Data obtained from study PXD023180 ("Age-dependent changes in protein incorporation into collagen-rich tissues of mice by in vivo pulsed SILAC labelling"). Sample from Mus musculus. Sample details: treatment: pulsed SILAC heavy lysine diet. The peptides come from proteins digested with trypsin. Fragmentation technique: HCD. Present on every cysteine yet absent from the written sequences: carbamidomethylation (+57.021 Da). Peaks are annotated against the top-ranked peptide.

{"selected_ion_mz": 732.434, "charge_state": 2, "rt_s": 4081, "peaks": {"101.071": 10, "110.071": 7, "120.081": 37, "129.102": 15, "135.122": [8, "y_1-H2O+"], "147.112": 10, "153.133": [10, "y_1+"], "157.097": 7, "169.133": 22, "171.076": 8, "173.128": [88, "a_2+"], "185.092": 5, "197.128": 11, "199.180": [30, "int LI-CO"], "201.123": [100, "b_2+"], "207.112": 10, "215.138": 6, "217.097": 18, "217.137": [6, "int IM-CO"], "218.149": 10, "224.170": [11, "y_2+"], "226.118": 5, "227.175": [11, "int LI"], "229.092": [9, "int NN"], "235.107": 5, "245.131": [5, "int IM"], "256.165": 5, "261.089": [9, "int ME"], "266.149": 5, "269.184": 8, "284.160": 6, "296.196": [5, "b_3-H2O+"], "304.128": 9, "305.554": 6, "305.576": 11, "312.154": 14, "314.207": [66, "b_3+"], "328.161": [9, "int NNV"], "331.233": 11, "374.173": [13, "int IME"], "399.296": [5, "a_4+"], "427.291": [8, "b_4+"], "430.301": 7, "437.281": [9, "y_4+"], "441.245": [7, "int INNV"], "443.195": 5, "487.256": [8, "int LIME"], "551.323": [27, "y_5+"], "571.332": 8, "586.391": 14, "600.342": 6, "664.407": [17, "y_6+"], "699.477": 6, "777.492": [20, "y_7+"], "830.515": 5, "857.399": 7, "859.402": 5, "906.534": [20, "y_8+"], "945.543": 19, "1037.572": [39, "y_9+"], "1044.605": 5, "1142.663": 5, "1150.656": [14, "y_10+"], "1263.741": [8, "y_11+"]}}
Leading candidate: TVLIMELINNVAK[Label:13C(6)] - 99%
Chemical formula: C59[13C]6H116N16O19S
Intensity explained: 61%
Species: Mus musculus
Neutral mass: 1462.853 Da
Order not shown by the fragments: T1-V2, N10-V11